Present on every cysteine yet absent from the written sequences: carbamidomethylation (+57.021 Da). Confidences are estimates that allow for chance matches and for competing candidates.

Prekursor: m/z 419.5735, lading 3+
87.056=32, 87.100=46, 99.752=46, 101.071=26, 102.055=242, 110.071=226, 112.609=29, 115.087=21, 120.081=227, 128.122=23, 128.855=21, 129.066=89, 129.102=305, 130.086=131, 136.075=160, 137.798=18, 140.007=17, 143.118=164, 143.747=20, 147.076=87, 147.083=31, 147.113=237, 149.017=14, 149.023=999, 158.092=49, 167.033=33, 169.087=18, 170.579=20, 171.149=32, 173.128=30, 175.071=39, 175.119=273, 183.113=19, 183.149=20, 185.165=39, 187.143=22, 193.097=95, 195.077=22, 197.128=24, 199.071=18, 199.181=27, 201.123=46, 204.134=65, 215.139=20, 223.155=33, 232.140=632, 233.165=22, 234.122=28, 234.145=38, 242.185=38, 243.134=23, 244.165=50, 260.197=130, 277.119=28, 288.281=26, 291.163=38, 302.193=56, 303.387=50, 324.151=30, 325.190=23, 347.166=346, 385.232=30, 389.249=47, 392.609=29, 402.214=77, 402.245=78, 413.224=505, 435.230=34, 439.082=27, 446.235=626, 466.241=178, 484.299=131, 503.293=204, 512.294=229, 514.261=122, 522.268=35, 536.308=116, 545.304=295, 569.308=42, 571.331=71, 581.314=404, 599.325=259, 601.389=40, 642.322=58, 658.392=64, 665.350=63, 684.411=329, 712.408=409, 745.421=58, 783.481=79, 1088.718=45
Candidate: RGAQVSLVVN[+0.9840]GR - 99%
Formula: C52H93N19O17 | Matched intensity: 48% | Bonds covered: 8 of 11 | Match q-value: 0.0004 | From protein: Metallo-beta-lactamase domain-containing protein 1 (A0A5K4F0M2) | Protein's organism: Schistosoma mansoni
Annotation:
| m/z | ion |
|---|---|
| 101.071 | immonium Q |
| 129.066 | int(GA) |
| 158.092 | y1-NH3 |
| 173.128 | int(SL-CO) |
| 175.119 | y1 |
| 183.113 | int(SL-H2O) |
| 201.123 | int(SL) |
| 232.140 | y2 |
| 291.163 | b6-H2O²⁺ |
| 347.166 | y3 |
| 385.232 | a4 |
| 413.224 | b4 |
| 446.235 | y4 |
| 484.299 | a5 |
| 512.294 | b5 |
| 545.304 | y5 |
| 571.331 | a6 |
| 581.314 | b6-H2O |
| 599.325 | b6 |
| 658.392 | y6 |
| 684.411 | a7 |
| 712.408 | b7 |
| 745.421 | y7 |

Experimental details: Material from Schistosoma mansoni was analysed. The sample: material: esophageal fragment of adult worm; time: adult, 45 days after mouse infection. Digestion enzyme: trypsin. The instrument in this experiment was Q Exactive HF.